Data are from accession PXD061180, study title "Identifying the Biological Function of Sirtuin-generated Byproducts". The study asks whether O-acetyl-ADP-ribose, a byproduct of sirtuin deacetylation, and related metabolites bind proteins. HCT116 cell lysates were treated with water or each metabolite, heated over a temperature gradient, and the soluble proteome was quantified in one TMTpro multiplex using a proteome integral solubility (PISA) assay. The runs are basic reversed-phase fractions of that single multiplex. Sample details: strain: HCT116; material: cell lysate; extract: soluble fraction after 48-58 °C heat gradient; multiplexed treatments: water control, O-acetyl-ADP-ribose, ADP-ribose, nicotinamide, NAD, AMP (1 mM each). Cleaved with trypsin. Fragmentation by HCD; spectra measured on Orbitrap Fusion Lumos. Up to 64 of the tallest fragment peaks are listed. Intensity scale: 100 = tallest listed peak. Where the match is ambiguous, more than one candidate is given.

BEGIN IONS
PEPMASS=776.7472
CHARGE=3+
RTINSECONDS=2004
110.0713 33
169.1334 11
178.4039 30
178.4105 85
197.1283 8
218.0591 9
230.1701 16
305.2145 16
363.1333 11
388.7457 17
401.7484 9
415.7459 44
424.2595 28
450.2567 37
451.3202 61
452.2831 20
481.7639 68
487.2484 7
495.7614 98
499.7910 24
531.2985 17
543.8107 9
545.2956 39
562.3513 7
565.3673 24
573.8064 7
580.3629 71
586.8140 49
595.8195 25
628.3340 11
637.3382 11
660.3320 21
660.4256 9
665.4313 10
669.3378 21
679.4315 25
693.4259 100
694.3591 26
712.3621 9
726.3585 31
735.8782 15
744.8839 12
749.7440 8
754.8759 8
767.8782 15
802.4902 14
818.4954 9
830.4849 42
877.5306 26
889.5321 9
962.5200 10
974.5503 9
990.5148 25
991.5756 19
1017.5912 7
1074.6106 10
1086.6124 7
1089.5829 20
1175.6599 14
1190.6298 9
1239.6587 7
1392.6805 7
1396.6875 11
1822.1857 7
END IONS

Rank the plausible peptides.
(tmtpro)-FLQHC(cam)VTM(ox)NTPVEK(tmtpro) (99%)

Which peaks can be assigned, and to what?
110.0713: H immonium | 169.1334: PV-CO internal | 197.1283: PV internal | 305.2145: whole tag | 363.1333: TM(ox)N internal | 388.7457: y(4)²⁺ | 415.7459: b(4)²⁺ | 451.3202: y(1) | 452.2831: b(1) | 487.2484: b(5)-NH3²⁺ | 495.7614: b(5)²⁺ | 545.2956: b(6)²⁺ | 562.3513: y(2)-H2O | 565.3673: b(2) | 580.3629: y(2) | 586.8140: b(7)-H2O²⁺ | 595.8195: b(7)²⁺ | 660.3320: b(8)-H2O²⁺ | 665.4313: a(3) | 669.3378: b(8)²⁺ | 679.4315: y(3) | 693.4259: b(3) | 726.3585: b(9)²⁺ | 767.8782: b(10)-H2O²⁺ | 802.4902: a(4) | 830.4849: b(4) | 877.5306: y(5) | 962.5200: a(5) | 974.5503: y(6)-NH3 | 990.5148: b(5) | 991.5756: y(6) | 1074.6106: y(7)-CH4SO | 1089.5829: b(6) | 1175.6599: y(8)-CH4SO | 1190.6298: b(7) | 1239.6587: y(8)

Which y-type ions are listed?
y1, y2, y3, y4, y5, y6 and y8.

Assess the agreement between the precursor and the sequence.
The m/z should be 776.7494 in theory, so the error is -2.8 ppm.